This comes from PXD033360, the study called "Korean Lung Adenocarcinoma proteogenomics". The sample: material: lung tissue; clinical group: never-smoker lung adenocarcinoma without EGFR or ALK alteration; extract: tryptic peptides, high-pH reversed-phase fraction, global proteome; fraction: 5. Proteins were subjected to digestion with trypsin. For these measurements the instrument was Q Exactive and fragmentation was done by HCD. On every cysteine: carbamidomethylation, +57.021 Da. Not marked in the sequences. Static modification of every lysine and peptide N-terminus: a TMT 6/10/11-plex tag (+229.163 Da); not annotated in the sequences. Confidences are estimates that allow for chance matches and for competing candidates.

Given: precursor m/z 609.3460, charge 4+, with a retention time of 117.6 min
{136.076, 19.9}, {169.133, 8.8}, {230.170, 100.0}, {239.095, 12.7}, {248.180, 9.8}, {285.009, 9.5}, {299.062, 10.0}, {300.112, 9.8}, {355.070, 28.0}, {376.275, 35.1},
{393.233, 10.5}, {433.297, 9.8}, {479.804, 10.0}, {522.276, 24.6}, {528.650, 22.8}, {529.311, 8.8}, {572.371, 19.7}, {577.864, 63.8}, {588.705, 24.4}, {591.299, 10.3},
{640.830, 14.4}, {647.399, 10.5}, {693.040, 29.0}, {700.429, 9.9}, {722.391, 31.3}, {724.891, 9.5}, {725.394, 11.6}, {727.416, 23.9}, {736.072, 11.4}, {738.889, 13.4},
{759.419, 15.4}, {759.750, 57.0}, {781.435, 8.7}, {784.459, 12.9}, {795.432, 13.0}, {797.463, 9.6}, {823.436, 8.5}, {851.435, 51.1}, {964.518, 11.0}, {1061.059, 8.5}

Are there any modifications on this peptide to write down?
No modification to report.

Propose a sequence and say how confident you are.
YESLELCRPVLQQGRK, probability 0.99

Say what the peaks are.
136.076 [immonium Y] | 230.170 [tag ion] | 376.275 [y1] | 393.233 [b1] | 479.804 [y6²⁺] | 522.276 [b2] | 528.650 [y11³⁺] | 572.371 [y3-NH3] | 577.864 [y8²⁺] | 591.299 [b3-H2O] | 640.830 [b8²⁺] | 647.399 [y9-NH3²⁺] | 700.429 [y4-NH3] | 722.391 [b4] | 727.416 [y10-NH3²⁺] | 738.889 [b10²⁺] | 795.432 [b11²⁺] | 823.436 [a5] | 851.435 [b5] | 964.518 [b6]

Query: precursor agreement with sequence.
Theoretical m/z 609.3465; mass error -0.8 ppm.